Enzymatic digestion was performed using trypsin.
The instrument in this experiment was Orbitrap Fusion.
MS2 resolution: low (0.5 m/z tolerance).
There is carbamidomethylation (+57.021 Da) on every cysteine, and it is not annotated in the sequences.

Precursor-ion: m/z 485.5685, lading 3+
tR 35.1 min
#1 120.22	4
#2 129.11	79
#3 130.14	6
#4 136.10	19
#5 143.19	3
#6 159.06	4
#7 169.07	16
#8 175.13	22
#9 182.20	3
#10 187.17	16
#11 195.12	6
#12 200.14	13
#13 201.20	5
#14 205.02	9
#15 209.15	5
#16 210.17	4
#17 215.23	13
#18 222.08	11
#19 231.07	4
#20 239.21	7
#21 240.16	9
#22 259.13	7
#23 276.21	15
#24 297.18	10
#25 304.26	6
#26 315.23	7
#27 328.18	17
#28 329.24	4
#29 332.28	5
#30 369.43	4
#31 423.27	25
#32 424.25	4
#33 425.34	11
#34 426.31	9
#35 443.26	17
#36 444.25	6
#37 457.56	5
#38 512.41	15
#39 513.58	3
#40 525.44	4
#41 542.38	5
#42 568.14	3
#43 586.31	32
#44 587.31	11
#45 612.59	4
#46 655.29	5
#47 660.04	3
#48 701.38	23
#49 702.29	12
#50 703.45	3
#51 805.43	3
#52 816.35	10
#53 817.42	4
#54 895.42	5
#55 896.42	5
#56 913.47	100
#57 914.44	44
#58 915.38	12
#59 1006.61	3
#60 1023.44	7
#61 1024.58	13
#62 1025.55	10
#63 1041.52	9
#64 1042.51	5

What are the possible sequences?
VDAKQPDDYFTR
P(correct): 0.99

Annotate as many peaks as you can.
120.22 imm F, 136.10 imm Y, 175.13 y1, 187.17 a2, 215.23 b2, 259.13 y2-NH3, 276.21 y2, 423.27 y3, 424.25 y3 M+1, 512.41 y8-H2O 2+, 542.38 b5, 586.31 y4, 587.31 y4 M+1, 701.38 y5, 702.29 y5 M+1, 816.35 y6, 817.42 y6 M+1, 895.42 y7-H2O, 896.42 y7-NH3, 913.47 y7, 914.44 y7 M+1, 1041.52 y8, 1042.51 y8 M+1

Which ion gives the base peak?
m/z 913.47 is identified as y7, representing the last 7 residues (PDDYFTR), charge 1+.

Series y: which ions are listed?
y1, y2, y3, y4, y5, y6, y7 and y8.

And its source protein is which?
Alkyl hydroperoxide reductase C (MSMEG_4891, A0R1V9), residues 26 to 37.